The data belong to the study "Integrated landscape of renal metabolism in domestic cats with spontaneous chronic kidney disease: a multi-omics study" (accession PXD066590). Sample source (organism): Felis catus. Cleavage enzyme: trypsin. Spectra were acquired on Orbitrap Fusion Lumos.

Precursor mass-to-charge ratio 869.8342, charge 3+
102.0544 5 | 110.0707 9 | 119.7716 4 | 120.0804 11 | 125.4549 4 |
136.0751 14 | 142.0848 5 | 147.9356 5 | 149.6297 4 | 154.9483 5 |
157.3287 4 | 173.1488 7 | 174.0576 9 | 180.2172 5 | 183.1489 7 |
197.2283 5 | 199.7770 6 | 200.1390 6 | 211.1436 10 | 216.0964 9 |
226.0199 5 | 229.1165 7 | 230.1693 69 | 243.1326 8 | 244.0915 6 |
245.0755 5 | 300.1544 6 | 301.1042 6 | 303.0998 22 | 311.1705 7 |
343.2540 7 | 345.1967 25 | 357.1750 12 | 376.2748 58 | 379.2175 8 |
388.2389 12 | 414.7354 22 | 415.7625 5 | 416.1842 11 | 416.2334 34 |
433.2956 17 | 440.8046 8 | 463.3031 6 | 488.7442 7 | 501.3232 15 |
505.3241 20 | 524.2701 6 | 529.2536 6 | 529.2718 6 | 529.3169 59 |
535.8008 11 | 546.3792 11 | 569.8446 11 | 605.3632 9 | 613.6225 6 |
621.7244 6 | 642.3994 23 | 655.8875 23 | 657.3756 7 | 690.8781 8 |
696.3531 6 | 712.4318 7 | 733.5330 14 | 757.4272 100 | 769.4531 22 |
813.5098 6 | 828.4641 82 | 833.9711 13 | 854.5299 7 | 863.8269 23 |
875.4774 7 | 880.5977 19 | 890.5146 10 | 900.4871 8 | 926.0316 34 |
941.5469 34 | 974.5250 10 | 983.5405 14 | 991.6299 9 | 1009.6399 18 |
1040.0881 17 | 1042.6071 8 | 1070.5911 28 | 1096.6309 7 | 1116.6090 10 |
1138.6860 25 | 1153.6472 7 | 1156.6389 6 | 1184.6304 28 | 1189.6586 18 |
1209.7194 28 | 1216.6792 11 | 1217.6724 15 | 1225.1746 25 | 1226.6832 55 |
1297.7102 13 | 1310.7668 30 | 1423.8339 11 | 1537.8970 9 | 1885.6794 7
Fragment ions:
- 376.27: y1
- 733.53: y2
- 880.60: y3
- 440.80: y3++
- 1009.64: y4
- 505.32: y4++
- 1138.69: y5
- 569.84: y5++
- 1209.72: y6
- 605.36: y6++
- 1310.77: y7
- 655.89: y7++
- 712.43: y8++
- 1537.90: y9
- 769.45: y9++
- 833.97: y10++
- 890.51: y11++
- 926.03: y12++
- 983.54: y13++
- 1040.09: y14++
- 1096.63: y15++
- 345.20: b1
- 416.23: b2
- 529.32: b3
- 642.40: b4
- 757.43: b5
- 828.46: b6
- 941.55: b7
- 1070.59: b8
- 1184.63: b9
- 1297.71: b10
- 1116.61: b16++
- 991.63: y4-H2O
- 388.24: a2
- 501.32: a3
- 1156.64: a9
- 863.83: prec-H2O+++
- 216.10: internal-EN-CO
- 229.12: internal-LD
- 243.13: internal-LE
- 244.09: internal-EN
- 300.15: internal-LDA
- 357.18: internal-LEN
- 102.05: Imm-E
- 120.08: Imm-F
- 230.17: whole tag
Assignment: (+229.16)-DAILDALENLTAEEFK(+229.16)K(+229.16) (confidence 99%)
Mods: a TMT 6/10/11-plex tag on the N-terminus, a TMT 6/10/11-plex tag on K16 and a TMT 6/10/11-plex tag on K17; Chemical formula: C109[13C]12H198N23[15N]3O36; Share of listed intensity explained: 67%; Neutral mass: 2606.481 Da